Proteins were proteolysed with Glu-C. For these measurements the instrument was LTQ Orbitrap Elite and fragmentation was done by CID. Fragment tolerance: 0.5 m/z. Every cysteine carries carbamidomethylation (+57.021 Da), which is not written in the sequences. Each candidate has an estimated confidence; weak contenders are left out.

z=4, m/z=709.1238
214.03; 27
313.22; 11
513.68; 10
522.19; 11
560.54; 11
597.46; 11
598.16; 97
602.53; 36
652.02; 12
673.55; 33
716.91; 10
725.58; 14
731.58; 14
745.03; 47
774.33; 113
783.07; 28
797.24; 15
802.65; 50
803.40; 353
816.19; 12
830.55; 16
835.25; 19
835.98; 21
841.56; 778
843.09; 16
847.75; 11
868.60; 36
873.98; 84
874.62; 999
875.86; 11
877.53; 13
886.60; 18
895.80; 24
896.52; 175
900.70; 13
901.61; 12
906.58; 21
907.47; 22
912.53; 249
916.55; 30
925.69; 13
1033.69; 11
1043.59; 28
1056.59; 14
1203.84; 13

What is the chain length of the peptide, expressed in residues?
The peptide is 26 residues long.

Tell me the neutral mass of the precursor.
Taking the proton mass 1.00728 off the m/z and then multiplying by 4 gives 2832.466 Da.

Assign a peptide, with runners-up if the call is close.
VNVDSSGRVEPEDFVGIFNVLKKGVE (prob. 0.99)

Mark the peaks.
[(673.55, "y6"), (783.07, "y14^2"), (745.03, "y20^3"), (841.56, "y23^3"), (874.62, "y24^3"), (912.53, "y25^3"), (214.03, "b2"), (1043.59, "b10"), (868.60, "y8-18")]

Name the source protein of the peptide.
Fimbrin (fim1, O59945), residues 63 to 88.